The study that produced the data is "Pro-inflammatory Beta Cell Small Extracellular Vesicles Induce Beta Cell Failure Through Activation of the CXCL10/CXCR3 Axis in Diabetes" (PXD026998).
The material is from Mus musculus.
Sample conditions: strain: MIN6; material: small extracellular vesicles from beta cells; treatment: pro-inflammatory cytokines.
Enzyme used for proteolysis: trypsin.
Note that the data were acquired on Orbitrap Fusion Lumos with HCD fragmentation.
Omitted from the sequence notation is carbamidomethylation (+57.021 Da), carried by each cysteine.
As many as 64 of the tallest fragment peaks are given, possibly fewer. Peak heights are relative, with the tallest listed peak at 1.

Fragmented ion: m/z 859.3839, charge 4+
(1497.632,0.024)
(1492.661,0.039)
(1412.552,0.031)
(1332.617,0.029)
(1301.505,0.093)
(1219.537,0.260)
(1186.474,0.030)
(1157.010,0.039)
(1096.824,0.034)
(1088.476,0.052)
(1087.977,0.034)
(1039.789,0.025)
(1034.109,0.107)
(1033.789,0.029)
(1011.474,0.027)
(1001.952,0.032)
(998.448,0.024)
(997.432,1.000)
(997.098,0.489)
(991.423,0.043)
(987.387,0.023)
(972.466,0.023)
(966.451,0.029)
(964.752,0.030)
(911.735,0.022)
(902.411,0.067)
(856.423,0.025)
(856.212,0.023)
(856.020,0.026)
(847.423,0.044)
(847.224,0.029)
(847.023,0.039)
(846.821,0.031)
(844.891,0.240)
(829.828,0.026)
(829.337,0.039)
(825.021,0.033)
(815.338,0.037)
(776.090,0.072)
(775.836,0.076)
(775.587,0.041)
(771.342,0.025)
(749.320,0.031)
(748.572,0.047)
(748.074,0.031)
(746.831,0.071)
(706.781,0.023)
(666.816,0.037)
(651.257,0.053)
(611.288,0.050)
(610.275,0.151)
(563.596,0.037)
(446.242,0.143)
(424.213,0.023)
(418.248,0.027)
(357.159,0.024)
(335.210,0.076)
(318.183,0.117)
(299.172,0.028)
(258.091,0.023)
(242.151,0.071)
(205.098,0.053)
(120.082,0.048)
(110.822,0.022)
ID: FGIQPCFICHGDAQDPVCLPCDHVYCLR (prob. 99%)
PTMs: only the fixed ones | Molecular formula: C148H220N42O43S5 | Theoretical neutral mass: 3433.4923 Da | Mass error: +4.1 ppm | Explained intensity: 71% | Bonds covered: 14 of 27 | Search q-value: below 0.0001 | Species: Mus musculus | Order not fixed by the main ion series: F1-G2, C6-C9, G11-D12, A13-Q14, P16-V17, C21-D22, H23-R28
Peak identities: imm(F) = 120.082, b_2 = 205.098, internal IQ = 242.151, internal PC = 258.091, internal GIQ = 299.172, b_3 = 318.183, internal PVC = 357.159, a_4 = 418.248, y_6^2 = 424.213, b_4 = 446.242, y_13^3 = 563.596, y_9^2 = 610.275, y_10^2 = 666.816, y_11^2 = 746.831, y_19^3 = 771.342, internal PCFICH = 815.338, y_13^2 = 844.891, y_6 = 847.423, y_14^2 = 902.411, y_23^3 = 964.752, y_24^3 = 997.098, y_24^3 isotope = 997.432, y_16^2 = 1001.952, y_25^3 = 1039.789, y_18^2 = 1087.977, y_18^2 isotope = 1088.476, b_20^2 = 1157.010, y_9 = 1219.537, y_10 = 1332.617, y_11 = 1492.661